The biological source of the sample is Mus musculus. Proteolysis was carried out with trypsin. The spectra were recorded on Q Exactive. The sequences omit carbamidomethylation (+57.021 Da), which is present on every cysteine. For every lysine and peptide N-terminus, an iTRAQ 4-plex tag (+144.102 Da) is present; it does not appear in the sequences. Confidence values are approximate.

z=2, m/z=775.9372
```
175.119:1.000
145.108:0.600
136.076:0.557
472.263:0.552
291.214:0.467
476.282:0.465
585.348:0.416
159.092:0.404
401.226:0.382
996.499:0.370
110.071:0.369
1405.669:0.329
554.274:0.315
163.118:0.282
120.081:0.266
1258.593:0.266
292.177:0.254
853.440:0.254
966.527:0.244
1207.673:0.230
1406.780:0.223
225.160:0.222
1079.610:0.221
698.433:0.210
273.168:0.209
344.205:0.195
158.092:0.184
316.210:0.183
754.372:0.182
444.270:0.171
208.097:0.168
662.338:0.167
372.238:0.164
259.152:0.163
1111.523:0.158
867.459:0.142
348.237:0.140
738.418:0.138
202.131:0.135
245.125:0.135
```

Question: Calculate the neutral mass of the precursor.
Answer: 1549.860 Da, from (m/z − 1.00728) × 2.

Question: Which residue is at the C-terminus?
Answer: Arginine, R.

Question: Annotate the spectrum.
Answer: 175.119 is y1, 476.282 is y4, 754.372 is y6, 853.440 is y7, 966.527 is y8, 1079.610 is y9, 1207.673 is y11, 202.131 is b1, 273.168 is b2, 344.205 is b3, 401.226 is b4, 472.263 is b5, 585.348 is b6, 698.433 is b7, 158.092 is y1-NH3, 245.125 is y2-NH3, 316.210 is a3, 444.270 is a5, 136.076 is immonium Y, 145.108 is intact tag

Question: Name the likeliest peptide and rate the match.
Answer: GAAGALLVYDITSR
ID confidence: very high, 99%